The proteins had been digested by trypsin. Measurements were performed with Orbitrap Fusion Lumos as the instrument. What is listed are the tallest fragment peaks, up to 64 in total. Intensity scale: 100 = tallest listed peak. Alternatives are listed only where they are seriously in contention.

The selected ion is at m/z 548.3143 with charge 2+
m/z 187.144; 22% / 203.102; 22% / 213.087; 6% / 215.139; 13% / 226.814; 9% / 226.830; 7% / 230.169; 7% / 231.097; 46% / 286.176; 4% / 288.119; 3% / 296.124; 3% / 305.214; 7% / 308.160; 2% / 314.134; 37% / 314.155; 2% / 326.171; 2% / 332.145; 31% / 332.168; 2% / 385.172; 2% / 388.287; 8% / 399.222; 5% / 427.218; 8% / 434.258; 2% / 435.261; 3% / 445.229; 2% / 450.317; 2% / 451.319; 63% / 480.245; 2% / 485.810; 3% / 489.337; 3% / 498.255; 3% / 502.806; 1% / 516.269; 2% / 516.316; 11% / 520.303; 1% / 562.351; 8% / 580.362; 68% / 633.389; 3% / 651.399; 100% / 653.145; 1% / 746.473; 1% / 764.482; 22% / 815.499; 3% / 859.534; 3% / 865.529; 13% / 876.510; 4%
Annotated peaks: 451.319 [y1 +K[TMTpro]]; 580.362 [y2 +E]; 651.399 [y3 +A]; 764.482 [y4 +L]; 865.529 [y5 +T]; 231.097 [b2 +TE]; 332.145 [b3 +T]; 445.229 [b4 +L]; 516.269 [b5 +A]; 562.351 [y2-H2O]; 633.389 [y3-H2O]; 746.473 [y4-H2O]; 213.087 [b2-H2O]; 314.134 [b3-H2O]; 427.218 [b4-H2O]; 498.255 [b5-H2O]; 203.102 [a2]; 187.144 [internal TL-CO]; 215.139 [internal TL]; 286.176 [internal TLA]; 305.214 [whole tag]
Best candidate: TETLAEK[TMTpro] - 99%
Elemental formula: C41[13C]7H83N9[15N]2O17
Calculated monoisotopic mass: 1094.6144 Da
Cleavages seen: 5 of 6
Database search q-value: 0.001
Species: Bdellovibrio bacteriovorus
Neutral mass: 1094.614 Da